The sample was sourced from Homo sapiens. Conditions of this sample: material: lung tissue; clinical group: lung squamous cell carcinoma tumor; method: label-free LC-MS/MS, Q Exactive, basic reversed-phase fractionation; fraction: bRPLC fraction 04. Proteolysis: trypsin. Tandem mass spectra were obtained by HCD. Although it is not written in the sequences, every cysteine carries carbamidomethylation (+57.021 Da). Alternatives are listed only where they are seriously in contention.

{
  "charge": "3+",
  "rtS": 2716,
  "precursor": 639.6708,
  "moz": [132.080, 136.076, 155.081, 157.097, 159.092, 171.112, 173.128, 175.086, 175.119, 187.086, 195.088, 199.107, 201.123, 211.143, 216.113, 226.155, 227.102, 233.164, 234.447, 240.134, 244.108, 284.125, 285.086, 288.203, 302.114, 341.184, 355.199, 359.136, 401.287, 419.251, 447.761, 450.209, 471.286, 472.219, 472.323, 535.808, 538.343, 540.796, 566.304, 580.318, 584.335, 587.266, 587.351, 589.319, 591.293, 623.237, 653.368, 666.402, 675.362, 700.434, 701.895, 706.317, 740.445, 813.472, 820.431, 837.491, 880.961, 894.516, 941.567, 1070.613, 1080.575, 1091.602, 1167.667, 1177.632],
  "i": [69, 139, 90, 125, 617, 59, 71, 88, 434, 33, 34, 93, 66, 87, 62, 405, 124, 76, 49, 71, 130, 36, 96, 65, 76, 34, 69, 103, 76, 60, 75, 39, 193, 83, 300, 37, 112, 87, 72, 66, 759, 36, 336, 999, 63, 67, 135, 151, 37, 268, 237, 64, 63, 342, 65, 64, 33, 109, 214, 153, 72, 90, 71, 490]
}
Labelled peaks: [(175.119, "y1"), (288.203, "y2"), (401.287, "y3"), (472.323, "y4"), (587.351, "y5"), (700.434, "y6"), (837.491, "y7"), (419.251, "y7^2"), (894.516, "y8"), (447.761, "y8^2"), (1080.575, "y10"), (540.796, "y10^2"), (1177.632, "y11"), (589.319, "y11^2"), (653.368, "y12^2"), (701.895, "y13^2"), (880.961, "y16^2"), (157.097, "b1"), (580.318, "y11-18^2"), (155.081, "internal PG"), (195.088, "internal GH"), (216.113, "internal GW-28"), (226.155, "internal PK"), (244.108, "internal GW"), (284.125, "internal PGE"), (302.114, "internal WD"), (341.184, "internal DPK"), (359.136, "internal GWD"), (591.293, "internal PGEGHL"), (159.092, "imm(W)")]
Assignment: (+43.01)-LGWDPKPGEGHLDALLR [99%]
Elemental formula: C86H133N25O25 | Theoretical neutral mass: 1915.9904 Da | Precursor mass error: +0.1 ppm | Explained intensity: 60% | Source protein: Puromycin-sensitive aminopeptidase (NPEPPS, P55786) | Order not fixed by the main ion series: G2-D4, G8-E9